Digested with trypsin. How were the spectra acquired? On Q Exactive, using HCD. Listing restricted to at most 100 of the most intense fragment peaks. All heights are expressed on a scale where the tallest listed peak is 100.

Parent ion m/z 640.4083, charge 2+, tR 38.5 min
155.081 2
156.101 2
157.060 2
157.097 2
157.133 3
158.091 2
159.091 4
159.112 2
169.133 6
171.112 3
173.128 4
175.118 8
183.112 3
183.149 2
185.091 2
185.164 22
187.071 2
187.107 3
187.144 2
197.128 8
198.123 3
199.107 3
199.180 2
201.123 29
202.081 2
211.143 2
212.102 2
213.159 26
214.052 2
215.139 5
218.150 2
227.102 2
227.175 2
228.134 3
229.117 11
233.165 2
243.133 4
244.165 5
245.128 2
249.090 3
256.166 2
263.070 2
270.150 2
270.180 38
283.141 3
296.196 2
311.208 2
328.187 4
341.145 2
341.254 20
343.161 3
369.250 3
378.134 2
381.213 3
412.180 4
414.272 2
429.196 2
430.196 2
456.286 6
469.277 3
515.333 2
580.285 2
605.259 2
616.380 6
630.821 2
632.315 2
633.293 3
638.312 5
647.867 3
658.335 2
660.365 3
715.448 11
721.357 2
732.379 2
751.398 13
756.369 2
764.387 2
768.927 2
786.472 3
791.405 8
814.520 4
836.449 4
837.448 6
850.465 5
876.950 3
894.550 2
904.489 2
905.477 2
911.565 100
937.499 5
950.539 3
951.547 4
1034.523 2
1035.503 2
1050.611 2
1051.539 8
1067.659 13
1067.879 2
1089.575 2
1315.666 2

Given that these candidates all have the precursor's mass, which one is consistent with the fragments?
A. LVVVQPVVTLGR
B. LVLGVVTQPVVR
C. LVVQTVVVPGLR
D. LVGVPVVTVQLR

Answer: D
The counts of b and y ions that match are 3 for A, 3 for B, 3 for C and 11 for D.

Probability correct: 99%
Labelled peaks:
911.565	y8
270.180	b3
201.123	VT internal
213.159	b2
185.164	a2
341.254	a4
1067.659	y10
715.448	y6
175.118	y1
197.128	VP internal
169.133	VP-CO internal
456.286	y8++
616.380	y5
814.520	y7
173.128	VT-CO internal
228.134	VQ internal
369.250	b4
183.112	VT-H2O internal
1050.611	y10-NH3
157.097	VG internal
894.550	y8-NH3
296.196	VPV internal
515.333	y4
256.166	VGV internal
158.091	y1-NH3